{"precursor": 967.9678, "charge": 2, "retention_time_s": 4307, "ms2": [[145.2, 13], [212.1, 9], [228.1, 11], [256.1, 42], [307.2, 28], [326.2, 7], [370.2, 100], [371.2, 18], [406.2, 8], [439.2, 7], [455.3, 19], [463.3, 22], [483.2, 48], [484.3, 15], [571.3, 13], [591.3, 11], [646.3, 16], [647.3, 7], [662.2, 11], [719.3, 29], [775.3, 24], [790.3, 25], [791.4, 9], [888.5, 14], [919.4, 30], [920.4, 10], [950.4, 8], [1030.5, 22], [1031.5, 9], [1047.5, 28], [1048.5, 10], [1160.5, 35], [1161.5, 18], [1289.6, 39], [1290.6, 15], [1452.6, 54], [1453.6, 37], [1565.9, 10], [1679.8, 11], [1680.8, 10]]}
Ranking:
1) [Delta:H(2)C(2)]-TQNIYELQEAGAQGVC[Carbamidomethyl]K - fairly high
Theoretical neutral mass: 1933.9204 Da
Matched intensity: 93%
Bond coverage: 14 of 16
Protein match: Vitellogenin 2 (vtg2, Q1MTC4)
Protein's organism: Danio rerio
Observed mass: 1933.921 Da
Labelled peaks: {"228.1": "a2", "256.1": "b2", "307.2": "y2", "370.2": "b3", "371.2": "b3 isotope", "406.2": "y3", "455.3": "a4", "463.3": "y4", "483.2": "b4", "484.3": "b4 isotope", "591.3": "y5", "646.3": "b5", "647.3": "b5 isotope", "662.2": "y6", "719.3": "y7", "775.3": "b6", "790.3": "y8", "791.4": "y8 isotope", "888.5": "b7", "919.4": "y9", "920.4": "y9 isotope", "1030.5": "y10-NH3", "1031.5": "y10-NH3 isotope", "1047.5": "y10", "1048.5": "y10 isotope", "1160.5": "y11", "1161.5": "y11 isotope", "1289.6": "y12", "1290.6": "y12 isotope", "1452.6": "y13", "1453.6": "y13 isotope", "1565.9": "y14", "1679.8": "y15", "1680.8": "y15 isotope"}

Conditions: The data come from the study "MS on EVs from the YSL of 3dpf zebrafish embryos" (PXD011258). The sample is from Danio rerio. Digested with trypsin. Spectra were acquired by HCD fragmentation; the instrument was LTQ Orbitrap. Low-resolution MS/MS; allow 0.5 m/z on fragment masses.